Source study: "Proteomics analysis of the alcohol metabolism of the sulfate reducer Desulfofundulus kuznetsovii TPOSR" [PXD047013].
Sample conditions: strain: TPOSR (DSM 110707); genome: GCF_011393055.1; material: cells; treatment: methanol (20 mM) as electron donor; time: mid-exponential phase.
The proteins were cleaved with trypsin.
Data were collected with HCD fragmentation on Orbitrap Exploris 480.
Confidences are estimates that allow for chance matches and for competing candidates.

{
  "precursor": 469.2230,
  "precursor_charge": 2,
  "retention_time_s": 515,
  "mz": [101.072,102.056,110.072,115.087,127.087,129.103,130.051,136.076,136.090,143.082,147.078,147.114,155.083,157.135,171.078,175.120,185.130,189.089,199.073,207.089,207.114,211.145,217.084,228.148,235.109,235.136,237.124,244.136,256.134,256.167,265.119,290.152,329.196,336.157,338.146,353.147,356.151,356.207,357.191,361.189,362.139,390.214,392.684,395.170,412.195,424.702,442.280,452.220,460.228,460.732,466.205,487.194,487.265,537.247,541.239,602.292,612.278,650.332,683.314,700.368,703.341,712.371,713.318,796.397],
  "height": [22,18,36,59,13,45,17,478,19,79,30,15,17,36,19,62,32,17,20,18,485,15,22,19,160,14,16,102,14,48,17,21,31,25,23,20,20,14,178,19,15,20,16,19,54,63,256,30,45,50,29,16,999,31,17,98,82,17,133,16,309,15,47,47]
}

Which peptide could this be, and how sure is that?
AYTDPSQR (strong)

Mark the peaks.
101.072 is imm Q, 136.076 is imm Y, 175.120 is y1, 189.089 is int. TD-CO, 199.073 is int. TD-H2O, 207.114 is a2, 217.084 is int. TD, 235.109 is b2, 237.124 is int. YT-CO, 244.136 is y4++, 265.119 is int. YT, 336.157 is b3, 390.214 is y3, 424.702 is y7-H2O++, 487.265 is y4, 602.292 is y5, 703.341 is y6